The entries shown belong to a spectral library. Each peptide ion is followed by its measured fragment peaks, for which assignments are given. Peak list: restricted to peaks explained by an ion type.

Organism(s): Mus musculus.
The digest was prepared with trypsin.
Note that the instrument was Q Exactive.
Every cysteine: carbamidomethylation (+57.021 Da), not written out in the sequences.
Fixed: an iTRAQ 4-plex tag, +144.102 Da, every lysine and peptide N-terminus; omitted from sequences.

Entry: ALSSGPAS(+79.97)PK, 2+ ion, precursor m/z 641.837
(145.11, 308) <tag ion>,
(188.15, 307) <a1>,
(216.15, 615) <b1>,
(291.21, 270) <y1>,
(301.24, 98) <a2>,
(329.23, 218) <b2>,
(370.26, 23) <y2-H2O>,
(388.27, 999) <y2>,
(398.25, 197) <b3-H2O>,
(416.26, 170) <b3>,
(457.29, 319) <y3-H3PO4>,
(475.30, 40) <a4>,
(485.28, 137) <b4-H2O>,
(503.29, 91) <b4>,
(528.33, 87) <y4-H3PO4>,
(542.31, 103) <b5-H2O>,
(560.32, 177) <b5>,
(592.85, 367) <prec-H3PO4²⁺>,
(625.38, 247) <y5-H3PO4>,
(682.40, 315) <y6-H3PO4>,
(769.43, 202) <y7-H3PO4>,
(797.43, 131) <b8-H3PO4>,
(856.47, 315) <y8-H3PO4>,
(969.55, 136) <y9-H3PO4>
Match confidence: 0.99

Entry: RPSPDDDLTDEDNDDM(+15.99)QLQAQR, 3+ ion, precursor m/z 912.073
(101.07, 79) <Imm-Q>,
(145.11, 40) <tag ion>,
(175.12, 363) <y1>,
(213.09, 38) <int PD>,
(217.08, 90) <int TD>,
(245.08, 65) <int DE>,
(286.15, 66) <y2-NH3>,
(303.18, 194) <y2>,
(349.19, 182) <b5²⁺>,
(374.22, 454) <y3>,
(406.70, 209) <b6²⁺>,
(464.22, 999) <b7²⁺>,
(484.26, 37) <y4-H2O>,
(485.25, 71) <y4-NH3>,
(502.27, 364) <y4>,
(520.76, 64) <b8²⁺>,
(615.36, 250) <y5>,
(619.79, 69) <b10-H2O²⁺>,
(628.80, 125) <b10²⁺>,
(697.38, 187) <b5>,
(726.39, 105) <y6-NH3>,
(743.42, 154) <y6>,
(812.40, 227) <b6>,
(826.45, 133) <y7-CH4SO>,
(927.43, 387) <b7>,
(941.48, 122) <y8-CH4SO>,
(1040.51, 101) <b8>,
(1056.50, 68) <y9-CH4SO>,
(1170.55, 80) <y10-CH4SO>,
(1256.58, 93) <b10>
Match confidence: 0.99